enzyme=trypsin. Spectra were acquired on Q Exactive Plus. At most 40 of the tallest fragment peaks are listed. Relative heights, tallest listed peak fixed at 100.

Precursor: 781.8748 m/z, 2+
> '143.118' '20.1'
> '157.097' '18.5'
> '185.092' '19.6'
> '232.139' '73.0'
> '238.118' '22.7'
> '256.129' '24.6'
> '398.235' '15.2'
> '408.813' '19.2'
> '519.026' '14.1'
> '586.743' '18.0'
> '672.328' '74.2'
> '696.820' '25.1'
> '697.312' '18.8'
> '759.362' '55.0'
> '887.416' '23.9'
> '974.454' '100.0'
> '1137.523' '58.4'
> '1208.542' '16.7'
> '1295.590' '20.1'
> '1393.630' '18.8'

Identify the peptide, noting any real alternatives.
  GLPSAYSQSPEVDGR (0.99)

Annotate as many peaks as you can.
mz,ion
143.118,a2
157.097,internal PS-CO
185.092,internal PS
232.139,y2
238.118,internal PSA-H2O
256.129,internal PSA
672.328,y6
696.820,y13^2+
759.362,y7
887.416,y8
974.454,y9
1137.523,y10
1208.542,y11
1295.590,y12

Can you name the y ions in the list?
y2, y6, y7, y8, y9, y10, y11, y12 and y13.

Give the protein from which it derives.
Spectrin beta chain (sptbn2.L, A0A8J0V4X7), residues 850 to 864; the same sequence is also encoded elsewhere (other genes: 2).

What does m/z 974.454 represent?
Peak m/z 974.454 -> y9: the last 9 residues (SQSPEVDGR), charge 1+.